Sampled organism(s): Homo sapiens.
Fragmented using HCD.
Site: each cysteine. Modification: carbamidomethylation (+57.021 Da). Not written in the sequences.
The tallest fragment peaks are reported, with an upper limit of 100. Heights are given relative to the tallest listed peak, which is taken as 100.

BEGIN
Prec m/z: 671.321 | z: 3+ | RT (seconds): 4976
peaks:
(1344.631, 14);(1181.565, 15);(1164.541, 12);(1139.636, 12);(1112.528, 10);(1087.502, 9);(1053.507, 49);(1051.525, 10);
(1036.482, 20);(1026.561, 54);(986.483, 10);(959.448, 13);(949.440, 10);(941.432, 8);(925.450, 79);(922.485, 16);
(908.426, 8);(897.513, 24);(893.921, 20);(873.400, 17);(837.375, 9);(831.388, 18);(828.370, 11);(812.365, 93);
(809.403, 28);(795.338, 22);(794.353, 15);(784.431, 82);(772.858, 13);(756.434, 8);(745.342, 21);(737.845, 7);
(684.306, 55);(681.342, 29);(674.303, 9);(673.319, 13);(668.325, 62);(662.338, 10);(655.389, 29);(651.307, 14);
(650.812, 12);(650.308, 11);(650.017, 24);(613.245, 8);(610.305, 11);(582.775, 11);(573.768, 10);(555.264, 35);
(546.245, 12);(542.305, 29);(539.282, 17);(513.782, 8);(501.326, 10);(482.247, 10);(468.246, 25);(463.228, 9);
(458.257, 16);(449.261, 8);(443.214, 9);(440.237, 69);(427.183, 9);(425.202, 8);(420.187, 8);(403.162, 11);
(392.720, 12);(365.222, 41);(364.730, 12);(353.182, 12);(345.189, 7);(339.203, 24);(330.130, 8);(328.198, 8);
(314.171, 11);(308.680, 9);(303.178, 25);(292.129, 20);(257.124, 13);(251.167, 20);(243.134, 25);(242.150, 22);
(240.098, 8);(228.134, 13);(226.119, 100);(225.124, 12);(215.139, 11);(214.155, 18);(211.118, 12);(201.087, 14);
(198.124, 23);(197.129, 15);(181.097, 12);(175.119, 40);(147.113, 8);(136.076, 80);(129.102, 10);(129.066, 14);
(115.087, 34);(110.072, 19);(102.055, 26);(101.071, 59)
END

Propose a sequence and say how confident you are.
PQLEAEYQQLQEDHQR, 0.99

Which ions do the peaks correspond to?
y1 175.119, y2 303.178, y3 440.237, y4 555.264, y5 684.306, y6 812.365, y7 925.450, y7^2 463.228, y8 1053.507, y9 1181.565, y10 1344.631, y12^2 772.858, y13^2 837.375, y14^2 893.921, b2 226.119, b3 339.203, b4 468.246, b5 539.282, b6 668.325, b7 831.388, b8 959.448, b9 1087.502, y6-H2O 794.353, y6-NH3 795.338, y7-NH3 908.426, y8-NH3 1036.482, y9-NH3 1164.541, y9-NH3^2 582.775, y13-H2O^2 828.370, y15-NH3^2 949.440, b6-H2O 650.308, b8-H2O 941.432, a2 198.124, internal EA 201.087, internal QL-CO 214.155, internal LE-CO 215.139, internal LE-H2O 225.124, internal QL 242.150, internal LE 243.134, internal QQ 257.124, internal YQ 292.129, internal LEA 314.171, internal EAE 330.130, internal YQQ 420.187, internal LEAE 443.214, immonium Q 101.071, immonium E 102.055, immonium H 110.072, immonium Y 136.076

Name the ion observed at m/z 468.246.
m/z 468.246 represents b4, namely the first 4 residues (PQLE), charge 1+.